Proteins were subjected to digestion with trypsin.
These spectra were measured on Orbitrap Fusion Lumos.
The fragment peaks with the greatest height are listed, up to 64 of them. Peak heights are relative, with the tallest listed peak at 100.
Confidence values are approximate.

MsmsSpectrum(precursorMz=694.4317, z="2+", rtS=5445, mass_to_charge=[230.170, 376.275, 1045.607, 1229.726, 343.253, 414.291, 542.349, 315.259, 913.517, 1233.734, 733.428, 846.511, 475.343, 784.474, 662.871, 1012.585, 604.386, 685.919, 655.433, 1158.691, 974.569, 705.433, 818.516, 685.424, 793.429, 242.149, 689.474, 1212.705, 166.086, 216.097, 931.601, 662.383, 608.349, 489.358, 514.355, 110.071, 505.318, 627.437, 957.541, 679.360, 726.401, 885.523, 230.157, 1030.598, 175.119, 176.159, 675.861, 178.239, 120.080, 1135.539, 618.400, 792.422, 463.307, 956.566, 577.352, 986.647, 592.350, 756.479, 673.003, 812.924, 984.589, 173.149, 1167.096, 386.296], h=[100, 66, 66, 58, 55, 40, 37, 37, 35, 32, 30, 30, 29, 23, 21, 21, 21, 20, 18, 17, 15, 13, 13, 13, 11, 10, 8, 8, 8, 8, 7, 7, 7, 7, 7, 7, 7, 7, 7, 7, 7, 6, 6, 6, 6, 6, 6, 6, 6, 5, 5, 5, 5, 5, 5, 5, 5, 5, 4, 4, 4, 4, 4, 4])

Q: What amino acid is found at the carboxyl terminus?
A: That is lysine (K).

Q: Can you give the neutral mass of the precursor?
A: The value is 1386.849 Da, the product of (m/z − 1.00728) and 2.

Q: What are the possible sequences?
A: (tmt)-IAQLEEVK(tmt) (0.99)

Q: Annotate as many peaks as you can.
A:
376.275,y1
475.343,y2
604.386,y3
733.428,y4
846.511,y5
974.569,y6
1045.607,y7
343.253,b1
414.291,b2
542.349,b3
655.433,b4
784.474,b5
913.517,b6
1012.585,b7
956.566,y6-H2O
957.541,y6-NH3
315.259,a1
386.296,a2
514.355,a3
627.437,a4
756.479,a5
885.523,a6
984.589,a7
685.424,p-H2O²⁺
685.919,p-NH3²⁺
242.149,int QL
230.170,cleaved tag

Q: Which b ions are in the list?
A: b1, b2, b3, b4, b5, b6 and b7.

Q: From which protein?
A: ATP synthase subunit b (ATP5PB, A0ABI7Z181), residues 162 to 169; it is shared, with other genes numbering 1.

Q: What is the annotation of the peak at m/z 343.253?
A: m/z 343.253 is assigned as b1, that is, the first residue (I), charge 1+.